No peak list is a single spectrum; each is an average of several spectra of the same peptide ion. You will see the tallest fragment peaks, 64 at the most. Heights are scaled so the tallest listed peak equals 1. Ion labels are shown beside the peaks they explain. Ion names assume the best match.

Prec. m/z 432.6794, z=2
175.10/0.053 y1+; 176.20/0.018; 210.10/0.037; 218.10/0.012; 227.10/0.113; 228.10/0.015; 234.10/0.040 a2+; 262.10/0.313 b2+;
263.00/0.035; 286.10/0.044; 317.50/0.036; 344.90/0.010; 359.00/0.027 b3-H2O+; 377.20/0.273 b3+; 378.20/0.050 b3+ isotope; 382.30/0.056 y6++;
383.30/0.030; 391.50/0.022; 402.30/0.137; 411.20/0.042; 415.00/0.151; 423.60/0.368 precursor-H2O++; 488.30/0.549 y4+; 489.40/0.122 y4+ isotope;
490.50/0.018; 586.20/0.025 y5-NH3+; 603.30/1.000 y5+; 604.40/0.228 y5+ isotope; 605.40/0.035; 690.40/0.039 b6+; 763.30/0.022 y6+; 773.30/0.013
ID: TC(+57.02)DPTDR [near certain, 99%]
Modifications: carbamidomethylation on C2 | Theoretical neutral mass: 863.3443 Da | Bond coverage: 4 of 6 | Source protein: Beta-ketoacyl-[acyl-carrier-protein] synthase III (fabH, P0A6R0) | Residues whose order the peaks leave open: P4-D6

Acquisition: The material is from Escherichia coli. Fragmentation technique: CID. Expect fragment mass errors of up to 0.5 m/z.